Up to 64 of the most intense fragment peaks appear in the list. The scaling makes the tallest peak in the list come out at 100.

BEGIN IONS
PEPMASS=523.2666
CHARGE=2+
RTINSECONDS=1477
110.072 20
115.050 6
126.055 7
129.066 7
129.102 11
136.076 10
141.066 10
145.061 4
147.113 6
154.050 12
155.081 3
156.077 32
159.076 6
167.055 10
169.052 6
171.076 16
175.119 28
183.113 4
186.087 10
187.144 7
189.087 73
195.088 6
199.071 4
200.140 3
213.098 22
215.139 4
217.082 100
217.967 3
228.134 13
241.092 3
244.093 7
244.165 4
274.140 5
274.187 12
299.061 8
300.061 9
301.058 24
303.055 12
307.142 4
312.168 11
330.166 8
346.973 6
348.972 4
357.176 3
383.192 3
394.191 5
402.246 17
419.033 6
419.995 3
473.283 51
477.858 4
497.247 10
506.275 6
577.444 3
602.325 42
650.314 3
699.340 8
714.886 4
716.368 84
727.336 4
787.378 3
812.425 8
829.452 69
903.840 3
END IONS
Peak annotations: 175.12: y1, 189.09: a2, 199.07: b2-H2O, 200.14: int LN-CO, 217.08: b2, 228.13: int LN, 244.09: int NE, 274.19: y2, 330.17: b3, 357.18: int ELN, 402.25: y3, 473.28: y4, 602.33: y5, 699.34: y6-NH3, 716.37: y6, 812.43: y7-NH3, 829.45: y7
Leading candidate: SELNEAQVR
Estimated confidence: confident, 99%
Calculated mass: 1044.5200 Da
Precursor error: -1.3 ppm
Bond coverage: 7 of 8
Organism: Phaffia rhodozyma

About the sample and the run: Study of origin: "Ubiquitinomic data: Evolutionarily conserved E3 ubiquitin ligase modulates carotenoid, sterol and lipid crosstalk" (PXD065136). Taxon: Phaffia rhodozyma. Sample details: strain: CBS 6938; material: cells; time: 12 h culture; extract: K-ε-GG ubiquitin remnant peptide enrichment. Digestion enzyme: trypsin. Acquired on Q Exactive HF-X with HCD.